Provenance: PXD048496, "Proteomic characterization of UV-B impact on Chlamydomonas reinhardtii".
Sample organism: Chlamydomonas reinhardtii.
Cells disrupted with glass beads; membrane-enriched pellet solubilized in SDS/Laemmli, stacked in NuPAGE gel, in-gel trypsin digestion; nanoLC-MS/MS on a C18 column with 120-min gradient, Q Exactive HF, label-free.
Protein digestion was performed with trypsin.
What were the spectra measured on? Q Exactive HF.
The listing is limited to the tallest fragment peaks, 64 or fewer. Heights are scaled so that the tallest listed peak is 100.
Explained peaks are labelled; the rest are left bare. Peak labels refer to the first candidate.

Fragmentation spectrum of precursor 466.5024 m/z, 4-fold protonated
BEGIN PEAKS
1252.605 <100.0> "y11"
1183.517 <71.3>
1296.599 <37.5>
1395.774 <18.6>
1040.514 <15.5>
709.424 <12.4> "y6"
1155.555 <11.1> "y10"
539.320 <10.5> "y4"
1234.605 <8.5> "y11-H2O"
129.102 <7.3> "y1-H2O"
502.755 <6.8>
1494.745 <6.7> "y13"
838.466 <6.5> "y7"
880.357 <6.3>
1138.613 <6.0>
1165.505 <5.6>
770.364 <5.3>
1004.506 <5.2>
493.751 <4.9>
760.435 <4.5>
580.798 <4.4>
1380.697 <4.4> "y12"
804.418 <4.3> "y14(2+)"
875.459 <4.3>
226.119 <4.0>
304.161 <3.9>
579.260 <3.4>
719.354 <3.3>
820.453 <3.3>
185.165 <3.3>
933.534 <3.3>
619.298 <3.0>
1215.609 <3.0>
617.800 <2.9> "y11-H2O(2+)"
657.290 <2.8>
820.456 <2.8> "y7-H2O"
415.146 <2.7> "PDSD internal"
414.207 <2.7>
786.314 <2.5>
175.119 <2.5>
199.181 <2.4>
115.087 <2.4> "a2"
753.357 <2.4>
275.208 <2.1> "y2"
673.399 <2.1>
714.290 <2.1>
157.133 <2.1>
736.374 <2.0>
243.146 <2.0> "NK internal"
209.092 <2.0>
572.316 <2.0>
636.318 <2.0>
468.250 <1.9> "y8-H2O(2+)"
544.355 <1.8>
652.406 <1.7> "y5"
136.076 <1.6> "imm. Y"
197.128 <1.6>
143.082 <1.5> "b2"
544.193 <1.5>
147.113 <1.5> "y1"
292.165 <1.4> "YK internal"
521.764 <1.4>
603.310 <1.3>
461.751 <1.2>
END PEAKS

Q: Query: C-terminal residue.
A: The residue is lysine (K).

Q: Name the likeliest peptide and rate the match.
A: AAILNKPDSDEGLTYKK
Confidence in the match: very strong

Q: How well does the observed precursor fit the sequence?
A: Expected m/z 466.5019; deviation +1.0 ppm.

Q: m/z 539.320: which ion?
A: The identity of the m/z 539.320 peak is y4: the last 4 residues (TYKK), charge 1+.

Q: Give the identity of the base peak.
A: The ion y11 accounts for m/z 1252.605: the last 11 residues (PDSDEGLTYKK), charge 1+.

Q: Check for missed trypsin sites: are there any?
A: 1, on the C-terminal side of K16.